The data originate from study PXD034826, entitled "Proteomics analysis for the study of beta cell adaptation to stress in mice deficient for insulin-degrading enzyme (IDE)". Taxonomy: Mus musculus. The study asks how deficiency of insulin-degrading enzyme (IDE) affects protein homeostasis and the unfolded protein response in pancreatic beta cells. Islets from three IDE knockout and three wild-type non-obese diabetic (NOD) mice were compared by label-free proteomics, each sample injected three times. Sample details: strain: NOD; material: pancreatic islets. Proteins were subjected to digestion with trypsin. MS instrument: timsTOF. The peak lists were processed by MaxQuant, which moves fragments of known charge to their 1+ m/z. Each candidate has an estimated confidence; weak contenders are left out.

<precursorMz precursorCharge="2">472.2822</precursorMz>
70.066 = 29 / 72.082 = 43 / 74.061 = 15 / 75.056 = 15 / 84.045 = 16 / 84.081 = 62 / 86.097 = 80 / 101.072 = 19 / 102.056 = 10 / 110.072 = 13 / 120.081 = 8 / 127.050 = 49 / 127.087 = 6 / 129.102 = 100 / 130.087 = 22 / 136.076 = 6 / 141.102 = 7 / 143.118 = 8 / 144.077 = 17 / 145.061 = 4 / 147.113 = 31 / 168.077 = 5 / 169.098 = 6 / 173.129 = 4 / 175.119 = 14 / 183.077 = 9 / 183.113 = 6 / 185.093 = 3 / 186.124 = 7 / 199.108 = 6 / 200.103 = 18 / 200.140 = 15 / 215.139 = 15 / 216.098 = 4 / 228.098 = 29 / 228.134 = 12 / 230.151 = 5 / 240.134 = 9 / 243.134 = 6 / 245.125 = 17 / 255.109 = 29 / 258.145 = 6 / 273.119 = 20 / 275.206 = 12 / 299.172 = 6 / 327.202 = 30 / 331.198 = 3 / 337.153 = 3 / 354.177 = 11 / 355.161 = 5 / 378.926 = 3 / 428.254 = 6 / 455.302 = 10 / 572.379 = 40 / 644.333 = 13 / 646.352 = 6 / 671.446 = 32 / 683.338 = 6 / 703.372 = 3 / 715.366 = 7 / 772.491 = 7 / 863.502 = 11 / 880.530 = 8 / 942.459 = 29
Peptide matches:
#1 [+57.0215]-NTVVPTKK - 0.85
Molecular formula: C41H74N12O13; Calculated monoisotopic mass: 942.5498 Da; Error: +0.0 ppm; Protein match: Endoplasmic reticulum chaperone BiP (Hspa5, P20029); Species: Mus musculus; Observed mass: 942.550 Da
Peak labels: y1-H2O 129.102, immonium K-NH3 84.081, immonium V 72.082, y5 572.379, y6 671.446, y1 147.113, internal PTK 327.202, immonium P 70.066, b2-H2O 255.109, y1-NH3 130.087, b2 273.119, a1 144.077, a2 245.125, immonium T 74.061, y2 275.206, b3-H2O 354.177, y4-H2O 455.302, y7 772.491, b3-NH3 355.161